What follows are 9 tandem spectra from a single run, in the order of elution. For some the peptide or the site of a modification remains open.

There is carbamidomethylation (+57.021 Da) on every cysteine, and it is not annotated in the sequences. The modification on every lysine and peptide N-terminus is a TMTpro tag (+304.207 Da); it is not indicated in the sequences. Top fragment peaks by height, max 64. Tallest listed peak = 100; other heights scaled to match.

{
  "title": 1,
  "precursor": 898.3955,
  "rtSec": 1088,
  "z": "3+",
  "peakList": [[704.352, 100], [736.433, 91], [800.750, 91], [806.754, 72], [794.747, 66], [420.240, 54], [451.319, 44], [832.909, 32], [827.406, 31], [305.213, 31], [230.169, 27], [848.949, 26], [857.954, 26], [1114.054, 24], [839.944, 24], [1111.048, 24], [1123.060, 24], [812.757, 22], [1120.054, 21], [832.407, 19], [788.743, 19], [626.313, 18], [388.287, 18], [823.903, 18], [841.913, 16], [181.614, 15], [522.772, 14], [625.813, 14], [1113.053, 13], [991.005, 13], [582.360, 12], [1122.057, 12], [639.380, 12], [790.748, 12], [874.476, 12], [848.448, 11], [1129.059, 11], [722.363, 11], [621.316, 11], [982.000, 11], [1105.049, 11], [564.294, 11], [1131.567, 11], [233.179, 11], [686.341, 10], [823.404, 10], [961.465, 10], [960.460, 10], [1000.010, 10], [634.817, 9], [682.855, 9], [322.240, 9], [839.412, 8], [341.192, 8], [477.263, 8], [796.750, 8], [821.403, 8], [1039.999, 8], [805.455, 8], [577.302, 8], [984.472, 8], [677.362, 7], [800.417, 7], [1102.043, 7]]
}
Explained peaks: 305.213 is tag ion, 420.240 is b1, 451.319 is y1, 477.263 is b2, 522.772 is b8-98^2, 564.294 is b3, 582.360 is y2, 621.316 is b4, 634.817 is b10-98^2, 639.380 is y3, 704.352 is b5-18, 722.363 is b5, 736.433 is y4, 805.455 is y5-98
Best match: DGSGTPS[+79.9663]RHSLSGS[+79.9663]S[+79.9663]PGMK
Confidence: about even
Runners-up: DGSGTPS[+79.9663]RHSLS[+79.9663]GSS[+79.9663]PGMK - less likely; DGSGT[+79.9663]PSRHSLSGS[+79.9663]S[+79.9663]PGMK - less likely; DGSGT[+79.9663]PSRHSLS[+79.9663]GSS[+79.9663]PGMK - less likely
Taxon: Homo sapiens
Observed mass: 2692.165 Da

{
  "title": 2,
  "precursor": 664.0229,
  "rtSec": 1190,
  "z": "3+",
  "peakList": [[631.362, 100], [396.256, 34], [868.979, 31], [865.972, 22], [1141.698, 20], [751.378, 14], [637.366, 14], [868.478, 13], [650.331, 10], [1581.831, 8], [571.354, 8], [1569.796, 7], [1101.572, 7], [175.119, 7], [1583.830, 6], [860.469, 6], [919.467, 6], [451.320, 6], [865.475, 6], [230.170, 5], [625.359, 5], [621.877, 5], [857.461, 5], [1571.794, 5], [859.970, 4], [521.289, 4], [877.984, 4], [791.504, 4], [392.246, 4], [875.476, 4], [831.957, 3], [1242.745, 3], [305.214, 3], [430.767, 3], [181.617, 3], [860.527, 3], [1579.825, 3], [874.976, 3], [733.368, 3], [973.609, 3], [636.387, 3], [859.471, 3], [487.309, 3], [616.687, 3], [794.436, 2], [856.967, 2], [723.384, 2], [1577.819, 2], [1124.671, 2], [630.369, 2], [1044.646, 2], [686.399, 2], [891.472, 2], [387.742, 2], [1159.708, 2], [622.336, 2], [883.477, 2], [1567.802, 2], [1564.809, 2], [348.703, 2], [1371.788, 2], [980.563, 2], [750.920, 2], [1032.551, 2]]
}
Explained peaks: 175.119 is y1, 305.214 is tag ion, 387.742 is y4-17^2, 392.246 is b1, 396.256 is y4^2, 430.767 is y5-98^2, 487.309 is y6-98^2, 521.289 is b2, 571.354 is y8-98^2, 621.877 is y9-98^2, 622.336 is a3, 631.362 is precursor-98^3, 650.331 is b3, 686.399 is y10-98^2, 723.384 is a4, 733.368 is b4-18, 750.920 is y11-98^2, 751.378 is b4, 791.504 is y4, 860.527 is y5-98, 891.472 is a6, 919.467 is b6, 973.609 is y6-98, 1032.551 is b7, 1044.646 is y7-98, 1101.572 is b8-98, 1141.698 is y8-98, 1242.745 is y9-98, 1371.788 is y10-98
Best match: SEETPAIS[+79.9663]PSKR
Confidence: almost certain
Runners-up: none found
Modified residues: phosphorylation on S8
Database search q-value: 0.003
Taxon: Homo sapiens
Observed mass: 1989.047 Da
Residues whose order the peaks leave open: P5-A6, P9-K11

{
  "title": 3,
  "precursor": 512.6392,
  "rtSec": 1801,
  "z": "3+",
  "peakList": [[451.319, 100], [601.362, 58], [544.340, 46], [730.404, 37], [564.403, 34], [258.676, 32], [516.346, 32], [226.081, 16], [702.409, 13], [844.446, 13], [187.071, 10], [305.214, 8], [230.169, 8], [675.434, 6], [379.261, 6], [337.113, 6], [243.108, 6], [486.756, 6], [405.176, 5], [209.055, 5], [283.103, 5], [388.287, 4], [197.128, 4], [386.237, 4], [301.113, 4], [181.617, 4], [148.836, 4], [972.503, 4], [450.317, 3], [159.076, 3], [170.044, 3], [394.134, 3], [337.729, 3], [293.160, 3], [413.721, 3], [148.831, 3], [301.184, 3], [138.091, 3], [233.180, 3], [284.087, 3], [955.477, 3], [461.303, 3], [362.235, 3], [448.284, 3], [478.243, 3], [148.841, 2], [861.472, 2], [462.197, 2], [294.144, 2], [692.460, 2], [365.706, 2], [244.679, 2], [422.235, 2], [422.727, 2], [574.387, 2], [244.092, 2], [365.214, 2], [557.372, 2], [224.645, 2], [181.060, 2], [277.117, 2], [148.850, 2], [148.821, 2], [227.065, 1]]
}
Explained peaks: 159.076 is int GE-28, 187.071 is int GE, 226.081 is int EN-18, 243.108 is int NQ, 244.092 is int EN, 283.103 is int GEN-18, 301.113 is int GEN, 305.214 is tag ion, 362.235 is b1, 451.319 is y1, 516.346 is a3, 544.340 is b3, 564.403 is y2, 601.362 is b4, 675.434 is y3-17, 692.460 is y3, 702.409 is a5, 730.404 is b5, 844.446 is b6, 955.477 is b7-17, 972.503 is b7
Best match: GS[-18.0106]IGENQIK
Confidence: highly likely
Runners-up: none found
Modified residues: dehydration on S2
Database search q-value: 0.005
Taxon: Homo sapiens
Observed mass: 1534.896 Da
Residues whose order the peaks leave open: S2-I3

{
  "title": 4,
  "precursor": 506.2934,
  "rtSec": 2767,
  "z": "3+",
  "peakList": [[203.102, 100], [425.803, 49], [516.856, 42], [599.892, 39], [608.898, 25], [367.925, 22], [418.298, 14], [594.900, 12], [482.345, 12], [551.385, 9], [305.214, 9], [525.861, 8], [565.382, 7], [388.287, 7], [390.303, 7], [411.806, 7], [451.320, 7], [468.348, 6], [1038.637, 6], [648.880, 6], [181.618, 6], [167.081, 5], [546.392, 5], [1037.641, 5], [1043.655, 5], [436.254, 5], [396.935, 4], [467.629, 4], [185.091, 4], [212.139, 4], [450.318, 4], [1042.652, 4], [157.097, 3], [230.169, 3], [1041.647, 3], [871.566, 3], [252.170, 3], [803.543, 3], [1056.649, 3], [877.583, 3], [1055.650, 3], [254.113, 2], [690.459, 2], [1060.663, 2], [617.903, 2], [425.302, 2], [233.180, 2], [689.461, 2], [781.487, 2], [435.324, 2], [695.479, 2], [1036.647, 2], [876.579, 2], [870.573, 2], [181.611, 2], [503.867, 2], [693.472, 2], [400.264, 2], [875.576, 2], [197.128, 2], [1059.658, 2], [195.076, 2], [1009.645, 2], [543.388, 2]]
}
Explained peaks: 185.091 is y2-18, 203.102 is y2, 305.214 is tag ion, 390.303 is a1, 418.298 is b1, 425.803 is b2^2, 482.345 is b3^2, 516.856 is b4-98^2, 546.392 is int KL, 565.382 is b5-98^2, 608.898 is b6-98^2, 648.880 is b6-18^2
Best match: LKLS[+79.9663]PSPS
Confidence: highly likely
Runners-up: none found
Modified residues: phosphorylation on S4
Observed mass: 1515.858 Da
Residues whose order the peaks leave open: S4-S6, P7-S8

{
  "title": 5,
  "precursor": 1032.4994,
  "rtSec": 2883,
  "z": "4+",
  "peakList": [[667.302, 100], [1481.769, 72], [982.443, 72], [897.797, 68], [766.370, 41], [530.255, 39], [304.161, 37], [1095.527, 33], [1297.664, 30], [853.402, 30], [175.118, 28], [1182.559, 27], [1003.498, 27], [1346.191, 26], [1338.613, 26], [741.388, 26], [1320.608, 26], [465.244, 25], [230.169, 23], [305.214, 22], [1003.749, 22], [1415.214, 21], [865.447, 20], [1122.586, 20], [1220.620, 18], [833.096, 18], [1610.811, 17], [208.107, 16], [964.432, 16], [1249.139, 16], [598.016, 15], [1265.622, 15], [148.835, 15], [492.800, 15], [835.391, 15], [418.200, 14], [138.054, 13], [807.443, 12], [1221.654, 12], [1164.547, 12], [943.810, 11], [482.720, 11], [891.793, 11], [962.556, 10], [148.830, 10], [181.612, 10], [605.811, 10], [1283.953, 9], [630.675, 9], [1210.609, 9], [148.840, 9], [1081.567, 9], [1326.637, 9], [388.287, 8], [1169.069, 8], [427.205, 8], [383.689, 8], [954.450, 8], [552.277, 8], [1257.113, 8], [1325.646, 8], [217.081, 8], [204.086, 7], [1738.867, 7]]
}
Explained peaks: 175.118 is y1, 305.214 is tag ion, 465.244 is b1, 552.277 is b2, 667.302 is b3, 766.370 is b4, 835.391 is b5-18, 853.402 is b5, 954.450 is a6, 964.432 is b6-18, 982.443 is b6, 1095.527 is b7, 1164.547 is b8-18, 1182.559 is b8, 1338.613 is b10-98
Best match: CSDVSELSSS[+79.9663]PPGPYHQEPYVCKPEERFR picked at isotope +1
Confidence: more likely than not
Runners-up: CSDVSELSS[+79.9663]SPPGPYHQEPYVCKPEERFR picked at isotope +1 - less likely
Taxon: Homo sapiens
Observed mass: 4125.968 Da (M+1 peak)

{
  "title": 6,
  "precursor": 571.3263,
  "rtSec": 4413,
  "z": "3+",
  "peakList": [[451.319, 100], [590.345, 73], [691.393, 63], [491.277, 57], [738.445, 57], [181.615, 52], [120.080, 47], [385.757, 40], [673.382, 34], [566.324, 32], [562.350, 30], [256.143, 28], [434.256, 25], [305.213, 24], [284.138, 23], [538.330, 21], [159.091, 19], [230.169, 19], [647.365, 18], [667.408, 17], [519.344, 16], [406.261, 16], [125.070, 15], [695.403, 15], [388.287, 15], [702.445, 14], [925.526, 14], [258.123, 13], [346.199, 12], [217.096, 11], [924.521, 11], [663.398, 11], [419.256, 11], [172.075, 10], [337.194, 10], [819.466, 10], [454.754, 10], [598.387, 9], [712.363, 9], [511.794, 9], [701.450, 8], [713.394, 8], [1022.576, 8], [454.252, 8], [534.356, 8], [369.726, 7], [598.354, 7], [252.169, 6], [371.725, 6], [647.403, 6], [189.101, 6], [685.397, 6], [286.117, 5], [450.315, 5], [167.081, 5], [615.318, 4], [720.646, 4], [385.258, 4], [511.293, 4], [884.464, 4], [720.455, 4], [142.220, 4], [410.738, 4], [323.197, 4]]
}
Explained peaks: 120.080 is imm. F, 159.091 is imm. W, 189.101 is int S[-18.0106]F-28, 217.096 is int S[-18.0106]F, 256.143 is int PW-28, 258.123 is int WA, 284.138 is int PW, 305.213 is tag ion, 369.726 is y4^2, 406.261 is a1, 434.256 is b1, 451.319 is y1, 454.252 is y5-17^2, 491.277 is b2, 511.293 is y6^2, 562.350 is a3, 590.345 is b3, 598.387 is y2, 663.398 is a4, 667.408 is y3, 673.382 is b4-18, 691.393 is b4, 738.445 is y4, 924.521 is y5
Best match: EGVTPWAS[-18.0106]FK
Confidence: highly likely
Runners-up: none found
Modified residues: dehydration on S8
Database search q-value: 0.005
Taxon: Homo sapiens
Observed mass: 1710.957 Da
Residues whose order the peaks leave open: none

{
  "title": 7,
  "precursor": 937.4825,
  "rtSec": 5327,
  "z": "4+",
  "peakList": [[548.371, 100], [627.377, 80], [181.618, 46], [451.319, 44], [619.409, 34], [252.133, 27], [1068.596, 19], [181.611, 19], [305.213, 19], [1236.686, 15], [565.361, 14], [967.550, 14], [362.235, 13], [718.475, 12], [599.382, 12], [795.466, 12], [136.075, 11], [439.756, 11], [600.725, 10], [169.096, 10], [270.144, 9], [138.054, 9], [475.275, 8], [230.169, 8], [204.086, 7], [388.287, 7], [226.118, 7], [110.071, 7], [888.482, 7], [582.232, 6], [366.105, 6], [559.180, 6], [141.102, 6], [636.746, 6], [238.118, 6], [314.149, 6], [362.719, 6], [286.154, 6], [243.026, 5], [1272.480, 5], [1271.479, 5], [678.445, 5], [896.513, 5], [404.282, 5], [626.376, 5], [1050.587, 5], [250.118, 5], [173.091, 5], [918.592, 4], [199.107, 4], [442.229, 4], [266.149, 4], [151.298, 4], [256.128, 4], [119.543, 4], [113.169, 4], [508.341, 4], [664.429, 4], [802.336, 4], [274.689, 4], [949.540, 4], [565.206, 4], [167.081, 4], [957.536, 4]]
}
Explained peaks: 136.075 is imm. Y, 141.102 is int PA-28, 169.096 is int PA, 173.091 is int AT, 199.107 is int TP, 238.118 is int PSA-18, 252.133 is int PAT-18, 256.128 is int PSA, 266.149 is int PPA, 270.144 is int PAT, 274.689 is y2^2, 305.213 is tag ion, 362.235 is b1, 366.105 is int PTS[+79.9663], 442.229 is int PATAT, 451.319 is y1, 548.371 is y2, 599.382 is a4, 619.409 is y3, 627.377 is b4, 718.475 is y4, 795.466 is b6, 896.513 is b7, 918.592 is y6, 949.540 is b8-18, 967.550 is b8, 1050.587 is b9-18, 1068.596 is b9, 1236.686 is b11
Best match: GPPAPATATPAPTS[+79.9663]PFPSATAGSM[+15.9949]TYSLVAPK picked at isotope +1
Confidence: about even
Runners-up: GPPAPATATPAPTSPFPSATAGSM[+15.9949]TY[+79.9663]SLVAPK picked at isotope +1 - less likely; GPPAPATATPAPTSPFPS[+79.9663]ATAGSM[+15.9949]TYSLVAPK picked at isotope +1 - less likely; GPPAPATATPAPTSPFPSATAGS[+79.9663]M[+15.9949]TYSLVAPK picked at isotope +1 - less likely
Observed mass: 3745.901 Da (M+1 peak)

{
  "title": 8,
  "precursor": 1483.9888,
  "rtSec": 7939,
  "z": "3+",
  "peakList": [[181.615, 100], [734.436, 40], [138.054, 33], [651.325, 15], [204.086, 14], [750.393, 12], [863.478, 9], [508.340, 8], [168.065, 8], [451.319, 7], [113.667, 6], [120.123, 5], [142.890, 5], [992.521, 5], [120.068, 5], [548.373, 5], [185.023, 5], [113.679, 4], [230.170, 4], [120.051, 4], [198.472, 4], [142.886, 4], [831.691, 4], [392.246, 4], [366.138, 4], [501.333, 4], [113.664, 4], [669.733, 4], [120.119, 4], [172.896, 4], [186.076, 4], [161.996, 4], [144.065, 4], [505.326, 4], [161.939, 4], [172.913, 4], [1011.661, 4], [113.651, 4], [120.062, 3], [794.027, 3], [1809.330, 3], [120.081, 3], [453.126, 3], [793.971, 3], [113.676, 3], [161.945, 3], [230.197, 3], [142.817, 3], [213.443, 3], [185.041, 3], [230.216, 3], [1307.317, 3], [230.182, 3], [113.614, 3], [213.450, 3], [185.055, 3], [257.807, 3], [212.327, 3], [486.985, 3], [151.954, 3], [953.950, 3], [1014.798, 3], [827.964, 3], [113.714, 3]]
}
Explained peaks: 120.081 is imm. F, 392.246 is b1, 451.319 is y1, 508.340 is y2, 651.325 is b4, 734.436 is y4, 750.393 is b5, 863.478 is b6, 992.521 is b7
Best match: SSGDVLET[+79.9663]FNFLEN[+0.9840]ADDSDEDEENDMIEGIPEGK
Confidence: less likely
Runners-up: SSGDVLET[+79.9663]FNFLENADDSDEDEEN[+0.9840]DMIEGIPEGK - less likely; SSGDVLET[+79.9663]FN[+0.9840]FLENADDSDEDEENDMIEGIPEGK - less likely
Observed mass: 4448.945 Da

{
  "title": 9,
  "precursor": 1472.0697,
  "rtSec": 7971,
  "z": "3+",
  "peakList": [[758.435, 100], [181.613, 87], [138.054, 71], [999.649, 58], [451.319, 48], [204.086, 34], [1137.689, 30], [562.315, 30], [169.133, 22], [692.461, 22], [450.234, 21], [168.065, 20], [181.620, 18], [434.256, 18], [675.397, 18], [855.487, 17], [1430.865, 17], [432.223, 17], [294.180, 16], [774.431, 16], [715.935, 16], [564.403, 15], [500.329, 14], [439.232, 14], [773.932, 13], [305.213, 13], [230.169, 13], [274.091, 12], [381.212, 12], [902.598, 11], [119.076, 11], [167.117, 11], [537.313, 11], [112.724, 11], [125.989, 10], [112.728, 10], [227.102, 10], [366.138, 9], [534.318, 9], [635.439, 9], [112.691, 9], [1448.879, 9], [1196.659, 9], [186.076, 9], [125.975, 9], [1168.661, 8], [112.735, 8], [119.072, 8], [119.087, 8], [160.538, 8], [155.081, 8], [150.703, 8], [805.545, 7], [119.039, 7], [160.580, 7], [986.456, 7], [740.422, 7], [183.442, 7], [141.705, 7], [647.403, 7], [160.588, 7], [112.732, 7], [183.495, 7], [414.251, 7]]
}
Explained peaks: 294.180 is int PPV, 305.213 is tag ion, 381.212 is int PPVS, 434.256 is b1, 439.232 is int PPPF, 451.319 is y1, 500.329 is y7^2, 534.318 is a3, 562.315 is b3, 564.403 is y2, 635.439 is y3, 647.403 is a4, 675.397 is b4, 692.461 is y4, 758.435 is b5-98, 773.932 is y12^2, 774.431 is y12^2 iso1, 805.545 is y5, 855.487 is b6-98, 902.598 is y6, 999.649 is y7, 1196.659 is b9-98, 1448.879 is y12-98
Best match: EGALT[+79.9663]PPPFPSSFELAQENGPGMQPPVSS[+79.9663]PPLGALK picked at isotope +1
Confidence: about even
Runners-up: EGALT[+79.9663]PPPFPSSFELAQENGPGMQPPVS[+79.9663]SPPLGALK picked at isotope +1 - less likely
Taxon: Homo sapiens
Observed mass: 4413.187 Da (M+1 peak)

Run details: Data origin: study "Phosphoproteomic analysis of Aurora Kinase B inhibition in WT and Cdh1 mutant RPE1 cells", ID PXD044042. The sample originates from Homo sapiens. Recorded for this sample: strain: RPE1; material: cells; tmt mix: wild type and Cdh1 mutant, barasertib and untreated. The protein sample was treated with trypsin for digestion. Recorded with HCD fragmentation (instrument: Orbitrap Eclipse).